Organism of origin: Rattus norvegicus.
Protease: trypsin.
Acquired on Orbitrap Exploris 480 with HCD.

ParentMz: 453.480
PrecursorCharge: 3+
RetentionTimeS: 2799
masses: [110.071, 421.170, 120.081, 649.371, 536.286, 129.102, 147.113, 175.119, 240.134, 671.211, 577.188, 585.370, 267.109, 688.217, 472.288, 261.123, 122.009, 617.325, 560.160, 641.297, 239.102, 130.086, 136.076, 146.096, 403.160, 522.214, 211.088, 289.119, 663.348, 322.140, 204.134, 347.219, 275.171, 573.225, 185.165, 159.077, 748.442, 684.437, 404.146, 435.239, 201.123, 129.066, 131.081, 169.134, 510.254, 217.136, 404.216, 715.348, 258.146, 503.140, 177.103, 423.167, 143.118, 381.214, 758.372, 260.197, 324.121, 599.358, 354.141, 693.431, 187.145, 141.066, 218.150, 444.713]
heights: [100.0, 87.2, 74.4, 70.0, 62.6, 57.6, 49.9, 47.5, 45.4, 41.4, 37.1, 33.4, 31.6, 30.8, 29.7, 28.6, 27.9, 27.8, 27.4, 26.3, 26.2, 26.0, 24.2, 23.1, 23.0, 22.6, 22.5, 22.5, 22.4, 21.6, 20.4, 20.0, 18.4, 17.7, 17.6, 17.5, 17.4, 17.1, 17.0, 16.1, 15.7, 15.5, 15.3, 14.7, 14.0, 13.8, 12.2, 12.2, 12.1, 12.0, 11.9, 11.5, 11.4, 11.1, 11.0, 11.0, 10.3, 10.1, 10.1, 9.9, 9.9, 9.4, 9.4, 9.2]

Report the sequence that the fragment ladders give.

The precursor at m/z 453.480, charge 3+, has a neutral mass of 1357.418 Da.

Reading the y ions from the C-terminus, with water plus a proton (19.018) as the start:
y1 175.119: +156.101 = R
y2 324.121: +149.002 = C(+45.99)
y3 421.170: +97.049 = P
y4 522.214: +101.044 = T
y5 671.211: +148.997 = C(+45.99)
From the last y ion to the whole peptide (MH+): 687.21 = a stretch of undetermined residues

b series, reading in from the N-terminus, initial value a proton (1.007):
b2 267.109: +266.102 = a gap that fits E + H (order open)
b3 354.141: +87.032 = S
b4 503.140: +148.999 = C(+45.99)
b5 560.160: +57.020 = G
b6 688.217: +128.057 = Q

Result: <266.102>SC(mmts)GQC(mmts)TPC(mmts)R, incomplete where a mass is shown.

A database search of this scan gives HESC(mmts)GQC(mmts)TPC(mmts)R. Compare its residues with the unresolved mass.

266.102 Da is HE, whose residues add up to 266.102.
The whole peptide comes to 1357.416 Da, against 1357.418 measured.

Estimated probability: 99%
Ions assigned: 175.119 -> y1+; 324.121 -> y2+; 421.170 -> y3+; 211.088 -> y3++; 522.214 -> y4+; 671.211 -> y5+; 267.109 -> b2+; 354.141 -> b3+; 503.140 -> b4+; 560.160 -> b5+; 688.217 -> b6+; 403.160 -> y3-H2O+; 404.146 -> y3-NH3+; 110.071 -> immonium H